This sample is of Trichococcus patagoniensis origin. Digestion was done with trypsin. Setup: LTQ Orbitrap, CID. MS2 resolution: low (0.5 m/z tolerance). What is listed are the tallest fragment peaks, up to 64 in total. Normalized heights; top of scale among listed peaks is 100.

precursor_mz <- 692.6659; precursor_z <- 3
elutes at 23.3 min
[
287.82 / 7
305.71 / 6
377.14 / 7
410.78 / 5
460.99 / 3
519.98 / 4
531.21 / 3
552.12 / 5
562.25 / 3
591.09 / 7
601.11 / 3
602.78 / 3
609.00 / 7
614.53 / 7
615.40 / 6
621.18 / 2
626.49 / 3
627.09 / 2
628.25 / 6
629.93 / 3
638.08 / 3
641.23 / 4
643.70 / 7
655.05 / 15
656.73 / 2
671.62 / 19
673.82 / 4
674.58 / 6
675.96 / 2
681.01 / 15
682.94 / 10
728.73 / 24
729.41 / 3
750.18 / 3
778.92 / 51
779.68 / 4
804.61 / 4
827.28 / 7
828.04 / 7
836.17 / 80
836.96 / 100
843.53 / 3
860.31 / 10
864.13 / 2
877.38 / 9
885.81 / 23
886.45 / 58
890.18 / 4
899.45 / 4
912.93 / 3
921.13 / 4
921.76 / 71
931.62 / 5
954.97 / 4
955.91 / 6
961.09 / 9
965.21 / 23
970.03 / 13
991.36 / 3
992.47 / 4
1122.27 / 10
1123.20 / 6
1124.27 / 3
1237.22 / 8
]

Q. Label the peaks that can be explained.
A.
y10^2	626.49
y11^2	655.05
y12^2	728.73
y13^2	778.92
y14^2	836.17
y15^2	885.81
y16^2	921.76
y17^2	965.21
b6	621.18
y15-17^2 or y15-18^2	877.38

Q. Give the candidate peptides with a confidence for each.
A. FSAVDTM(+15.99)GENTSVYINRR (confident, 99%)